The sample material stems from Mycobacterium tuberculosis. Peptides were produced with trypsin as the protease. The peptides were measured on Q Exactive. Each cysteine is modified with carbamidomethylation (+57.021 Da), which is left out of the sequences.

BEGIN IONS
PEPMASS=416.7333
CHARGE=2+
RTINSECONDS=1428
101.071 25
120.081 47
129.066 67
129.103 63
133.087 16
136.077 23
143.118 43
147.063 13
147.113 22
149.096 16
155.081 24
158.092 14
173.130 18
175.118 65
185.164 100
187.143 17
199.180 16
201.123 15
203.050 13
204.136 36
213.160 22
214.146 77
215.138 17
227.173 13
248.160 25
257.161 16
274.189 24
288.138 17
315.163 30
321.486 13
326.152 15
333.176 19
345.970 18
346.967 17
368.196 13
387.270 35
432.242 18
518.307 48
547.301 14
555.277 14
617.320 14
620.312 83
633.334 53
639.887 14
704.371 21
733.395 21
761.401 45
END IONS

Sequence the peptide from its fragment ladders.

A neutral mass of 831.452 Da follows from the precursor at m/z 416.7333 with charge 2+.

y ions read from the C-terminal end; the starting point is water plus a proton (19.018):
y1 147.113: +128.095 = K
y2 204.136: +57.023 = G
y3 333.176: +129.040 = E
y4 432.242: +99.066 = V
y6 620.312: +188.070 = a gap, perhaps G + M, or S + T
y7 733.395: +113.083 = L/I
From: last y ion; to: whole peptide (MH+); difference: 99.06 = V

These steps get as far as VL[188.070 Da]VEGK, leaving the gaps open. Any L could be I.

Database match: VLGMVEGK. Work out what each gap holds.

The gap of 188.070 is GM, calculated 188.062.
Its calculated mass is 831.452 Da, and the precursor gives 831.452.

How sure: 99%
What each peak is:
* 147.11 = y1
* 204.14 = y2
* 333.18 = y3
* 432.24 = y4
* 620.31 = y6
* 733.40 = y7
* 213.16 = b2
* 129.10 = y1-H2O
* 315.16 = y3-H2O
* 185.16 = a2
* 288.14 = GMV internal